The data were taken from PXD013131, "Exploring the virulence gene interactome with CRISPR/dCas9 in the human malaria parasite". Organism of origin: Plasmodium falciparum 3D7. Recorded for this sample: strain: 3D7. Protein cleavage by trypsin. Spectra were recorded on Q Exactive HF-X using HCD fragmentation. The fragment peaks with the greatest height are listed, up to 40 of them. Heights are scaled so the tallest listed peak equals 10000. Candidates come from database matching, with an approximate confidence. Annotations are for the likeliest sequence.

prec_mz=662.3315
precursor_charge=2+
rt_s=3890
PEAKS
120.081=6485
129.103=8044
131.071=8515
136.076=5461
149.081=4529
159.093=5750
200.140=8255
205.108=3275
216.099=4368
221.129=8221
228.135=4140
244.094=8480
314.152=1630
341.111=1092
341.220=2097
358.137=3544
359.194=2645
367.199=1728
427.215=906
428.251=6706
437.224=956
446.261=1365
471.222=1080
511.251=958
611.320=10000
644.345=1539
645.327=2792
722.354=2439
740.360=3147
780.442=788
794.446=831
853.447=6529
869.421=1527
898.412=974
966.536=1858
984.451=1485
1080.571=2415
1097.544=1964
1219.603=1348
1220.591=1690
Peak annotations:
367.20 y3 +GYK
611.32 y5 +PF
740.36 y6 +E
853.45 y7 +L
966.54 y8 +I
1080.57 y9 +N
244.09 b2 +NE
358.14 b3 +N
471.22 b4 +I
129.10 y1-H2O
722.35 y6-H2O
341.11 b3-NH3
216.10 a2
200.14 internal NI-CO
228.14 internal NI
341.22 internal NIL
120.08 imm(F)
136.08 imm(Y)
Proposed sequence: NENILEPFGYK - confident, 99%
Mods: none | Molecular formula: C61H90N14O19 | Explained intensity: 57% | Backbone bonds with an ion: 6 of 10 | Taxon: Plasmodium falciparum | Observed mass: 1322.648 Da